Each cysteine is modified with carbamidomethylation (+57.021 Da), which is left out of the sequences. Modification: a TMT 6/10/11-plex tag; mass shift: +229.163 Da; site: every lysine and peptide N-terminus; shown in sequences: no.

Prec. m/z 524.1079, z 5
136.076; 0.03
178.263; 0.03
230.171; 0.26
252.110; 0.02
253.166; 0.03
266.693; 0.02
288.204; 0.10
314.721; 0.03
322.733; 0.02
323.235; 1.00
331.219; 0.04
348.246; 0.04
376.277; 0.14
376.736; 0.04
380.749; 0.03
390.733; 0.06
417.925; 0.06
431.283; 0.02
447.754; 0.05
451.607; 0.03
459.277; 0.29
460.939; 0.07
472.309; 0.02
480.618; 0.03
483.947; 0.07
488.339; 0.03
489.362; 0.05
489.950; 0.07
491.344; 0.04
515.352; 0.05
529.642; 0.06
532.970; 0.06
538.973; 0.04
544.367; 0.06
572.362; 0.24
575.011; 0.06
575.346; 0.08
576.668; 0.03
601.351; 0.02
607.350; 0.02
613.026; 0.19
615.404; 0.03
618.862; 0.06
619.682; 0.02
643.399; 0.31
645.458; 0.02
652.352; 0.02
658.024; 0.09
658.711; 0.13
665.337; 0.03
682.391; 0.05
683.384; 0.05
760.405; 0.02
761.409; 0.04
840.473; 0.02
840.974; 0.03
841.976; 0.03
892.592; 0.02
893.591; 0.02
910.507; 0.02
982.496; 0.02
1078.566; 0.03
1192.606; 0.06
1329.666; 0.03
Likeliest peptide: TQLAHNKESFLEDIRK (0.99)
Formula: C108[13C]12H197N28[15N]3O33 | Error: +1.0 ppm | Stretches of unproven order: none
Peaks accounted for: tag ion = 230.171; internal HN = 252.110; y2²⁺ = 266.693; y3-NH3²⁺ = 314.721; y3²⁺ = 323.235; b1 = 331.219; y1 = 376.277; y4²⁺ = 380.749; b5²⁺ = 390.733; b7³⁺ = 417.925; a2 = 431.283; b6²⁺ = 447.754; b2 = 459.277; b8³⁺ = 460.939; internal NK = 472.309; b9³⁺ = 489.950; y2-NH3 = 515.352; b10³⁺ = 538.973; a3 = 544.367; b3 = 572.362; y10³⁺ = 575.011; y7²⁺ = 575.346; b11³⁺ = 576.668; internal NKE = 601.351; y11³⁺ = 613.026; a4 = 615.404; y8²⁺ = 618.862; b12³⁺ = 619.682; b4 = 643.399; y3 = 645.458; b13³⁺ = 658.024; y12³⁺ = 658.711; y13³⁺ = 682.391; y9²⁺ = 683.384

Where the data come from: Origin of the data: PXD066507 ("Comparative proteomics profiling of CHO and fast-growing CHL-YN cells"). The sample derives from Cricetulus griseus. Sample conditions: tmt channels: CHO-K1-IgG cells, CHL-YN-IgG cells, lung tissue (triplicates); fraction: 12. Cleavage enzyme: trypsin. Run on Orbitrap Fusion Lumos, fragmented with HCD.